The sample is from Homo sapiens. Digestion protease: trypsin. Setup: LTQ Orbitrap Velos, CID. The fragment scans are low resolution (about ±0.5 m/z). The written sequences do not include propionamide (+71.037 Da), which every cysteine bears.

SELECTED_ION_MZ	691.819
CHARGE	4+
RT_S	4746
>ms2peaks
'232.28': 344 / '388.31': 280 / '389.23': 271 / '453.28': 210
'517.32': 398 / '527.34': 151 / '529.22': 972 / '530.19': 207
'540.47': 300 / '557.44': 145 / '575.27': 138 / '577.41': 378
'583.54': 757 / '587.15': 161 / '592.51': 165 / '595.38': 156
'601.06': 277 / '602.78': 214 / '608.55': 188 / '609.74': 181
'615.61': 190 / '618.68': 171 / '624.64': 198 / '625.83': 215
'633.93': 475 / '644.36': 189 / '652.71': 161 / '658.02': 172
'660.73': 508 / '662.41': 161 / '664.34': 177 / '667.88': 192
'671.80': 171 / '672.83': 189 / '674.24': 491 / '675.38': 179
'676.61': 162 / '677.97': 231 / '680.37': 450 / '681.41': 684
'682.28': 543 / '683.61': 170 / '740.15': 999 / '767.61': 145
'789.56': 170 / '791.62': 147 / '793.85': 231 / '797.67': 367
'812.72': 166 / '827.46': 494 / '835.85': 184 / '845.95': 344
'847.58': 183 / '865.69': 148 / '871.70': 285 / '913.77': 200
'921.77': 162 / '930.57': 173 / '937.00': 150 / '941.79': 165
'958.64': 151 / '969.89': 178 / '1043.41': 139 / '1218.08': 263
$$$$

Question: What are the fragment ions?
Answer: [(232.28, "y2"), (388.31, "y4"), (517.32, "y5"), (680.37, "y6"), (827.46, "y7"), (930.57, "y16++"), (453.28, "b8++"), (583.54, "b10++"), (633.93, "b11++"), (740.15, "b13++"), (797.67, "b14++"), (662.41, "y6-H2O"), (791.62, "y14-H2O++"), (681.41, "b12-H2O++")]

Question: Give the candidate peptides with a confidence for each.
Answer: HAHLTDTEIM[Oxidation]TLVDETNM[Oxidation]YEGVGR 0.99

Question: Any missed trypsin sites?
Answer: No.

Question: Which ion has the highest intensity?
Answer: The identity of the m/z 740.15 peak is b13++: the first 13 residues (HAHLTDTEIMTLV), charge 2+.

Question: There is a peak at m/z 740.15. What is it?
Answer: For m/z 740.15, the assignment is b13++: the first 13 residues (HAHLTDTEIMTLV), charge 2+.

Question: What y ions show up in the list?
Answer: y2, y4, y5, y6, y7 and y16.